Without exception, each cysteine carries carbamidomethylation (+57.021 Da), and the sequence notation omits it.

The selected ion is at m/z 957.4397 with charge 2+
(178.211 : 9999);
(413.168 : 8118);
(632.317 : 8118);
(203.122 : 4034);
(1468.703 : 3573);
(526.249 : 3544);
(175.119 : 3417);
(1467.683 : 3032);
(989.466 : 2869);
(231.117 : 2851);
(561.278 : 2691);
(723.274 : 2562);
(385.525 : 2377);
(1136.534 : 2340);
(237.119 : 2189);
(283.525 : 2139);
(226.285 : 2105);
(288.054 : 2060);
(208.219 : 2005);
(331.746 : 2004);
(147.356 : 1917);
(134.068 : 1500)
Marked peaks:
y1+	175.119
a2+	203.122
b2+	231.117
y4+	561.278
y5+	632.317
y8+	989.466
y9+	1136.534
y12+	1467.683
Possible peptides:
1. VMESPSFFELDAPAW(+31.99)R (confidence 40%)
2. none of these (confidence 60%)
Measured neutral mass: 1912.865 Da

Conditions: The study covers Spodoptera frugiperda and Trichoplusia ni. Conditions of this sample: strain: High Five; material: cells; extract: tryptic peptides, high pH reversed-phase prefractionated; method: MaxQuant Andromeda peak list, HCD FTMS. Digested with trypsin. The peak lists were processed by MaxQuant, which moves fragments of known charge to their 1+ m/z.